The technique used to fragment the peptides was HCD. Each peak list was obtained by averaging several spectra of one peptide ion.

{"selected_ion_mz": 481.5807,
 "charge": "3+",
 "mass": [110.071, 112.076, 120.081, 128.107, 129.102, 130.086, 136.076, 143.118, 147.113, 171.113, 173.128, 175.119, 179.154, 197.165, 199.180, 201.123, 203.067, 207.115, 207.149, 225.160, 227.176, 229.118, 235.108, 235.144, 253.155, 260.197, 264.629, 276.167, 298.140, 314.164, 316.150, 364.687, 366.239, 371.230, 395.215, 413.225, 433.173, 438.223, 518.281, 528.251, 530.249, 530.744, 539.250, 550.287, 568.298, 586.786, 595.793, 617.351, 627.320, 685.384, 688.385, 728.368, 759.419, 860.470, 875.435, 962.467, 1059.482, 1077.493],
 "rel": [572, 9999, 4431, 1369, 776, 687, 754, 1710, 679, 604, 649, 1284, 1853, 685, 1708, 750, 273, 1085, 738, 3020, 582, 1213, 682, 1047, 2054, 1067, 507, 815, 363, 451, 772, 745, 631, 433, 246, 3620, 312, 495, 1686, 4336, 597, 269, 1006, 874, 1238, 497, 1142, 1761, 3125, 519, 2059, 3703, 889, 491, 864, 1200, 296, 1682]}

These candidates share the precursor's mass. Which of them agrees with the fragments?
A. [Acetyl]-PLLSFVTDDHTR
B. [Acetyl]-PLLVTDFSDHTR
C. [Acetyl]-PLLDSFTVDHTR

Option C, [Acetyl]-PLLDSFTVDHTR. b and y ions that find a matching peak: 11 for A, 11 for B and 19 for C.

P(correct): 0.99
Identified fragments:
175.119 y1
276.167 y2
413.225 y3
207.115 y3(2+)
528.251 y4
264.629 y4(2+)
627.320 y5
314.164 y5(2+)
728.368 y6
364.687 y6(2+)
875.435 y7
438.223 y7(2+)
962.467 y8
1077.493 y9
539.250 y9(2+)
595.793 y10(2+)
253.155 b2
366.239 b3
568.298 b5
395.215 y3-H2O
1059.482 y9-H2O
530.249 y9-H2O(2+)
586.786 y10-H2O(2+)
235.144 b2-H2O
550.287 b5-H2O
112.076 a1
225.160 a2
173.128 TV-CO internal
199.180 LL-CO internal
201.123 TV internal
203.067 DS internal
227.176 LL internal
229.118 LD internal
235.108 SF internal
298.140 LDS-H2O internal
316.150 LDS internal
110.071 Imm-H
120.081 Imm-F
530.744 y9-H2O(2+) 13C